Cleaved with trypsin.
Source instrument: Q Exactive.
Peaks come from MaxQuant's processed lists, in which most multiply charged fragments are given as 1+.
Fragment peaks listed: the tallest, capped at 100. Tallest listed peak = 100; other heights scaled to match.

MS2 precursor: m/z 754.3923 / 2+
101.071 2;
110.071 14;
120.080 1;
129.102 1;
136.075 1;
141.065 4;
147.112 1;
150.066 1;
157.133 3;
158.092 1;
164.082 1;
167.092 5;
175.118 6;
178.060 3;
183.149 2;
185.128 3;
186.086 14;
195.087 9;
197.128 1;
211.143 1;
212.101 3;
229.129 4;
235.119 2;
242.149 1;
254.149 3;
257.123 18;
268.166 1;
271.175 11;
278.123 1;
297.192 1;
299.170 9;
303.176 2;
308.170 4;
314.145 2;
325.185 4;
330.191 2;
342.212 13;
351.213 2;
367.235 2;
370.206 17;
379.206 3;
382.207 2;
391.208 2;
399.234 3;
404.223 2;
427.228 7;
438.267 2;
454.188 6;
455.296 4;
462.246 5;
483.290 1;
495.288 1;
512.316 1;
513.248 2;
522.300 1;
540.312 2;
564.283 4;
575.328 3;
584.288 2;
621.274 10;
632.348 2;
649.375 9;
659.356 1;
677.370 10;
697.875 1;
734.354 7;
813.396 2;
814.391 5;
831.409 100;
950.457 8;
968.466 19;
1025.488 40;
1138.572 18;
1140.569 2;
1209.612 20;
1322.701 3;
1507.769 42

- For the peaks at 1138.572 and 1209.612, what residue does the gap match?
  Between the peaks lies a gap of 71.040, matching alanine (A), for which the residue mass is 71.037.

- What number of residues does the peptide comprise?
  Its length is 16 residues.

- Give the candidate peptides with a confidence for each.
  GGAIALGHPLGC(+57.02)TGAR
Match confidence: 99%

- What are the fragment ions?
  y1 at 175.118; y3 at 303.176; y4 at 404.223; y6 at 621.274; y7 at 734.354; y8 at 831.409; y9 at 968.466; y10 at 1025.488; y10 2+ at 513.248; y11 at 1138.572; y12 at 1209.612; y13 at 1322.701; b3 at 186.086; b4 at 299.170; b5 at 370.206; b6 at 483.290; b7 at 540.312; b8 at 677.370; y2-NH3 at 229.129; y8-H2O at 813.396; y8-NH3 at 814.391; y9-H2O at 950.457; b7-H2O at 522.300; b8-H2O at 659.356; a3 at 158.092; a4 at 271.175; a5 at 342.212; a6 at 455.296; a7 at 512.316; a8 at 649.375; prec at 1507.769; internal AI-CO at 157.133; internal GH-CO at 167.092; internal PL-CO at 183.149; internal AI at 185.128; internal GH at 195.087; internal PL at 211.143; internal HP at 235.119; internal GAI at 242.149; internal PLG at 268.166; internal LGH at 308.170; internal ALGH at 379.206; immonium H at 110.071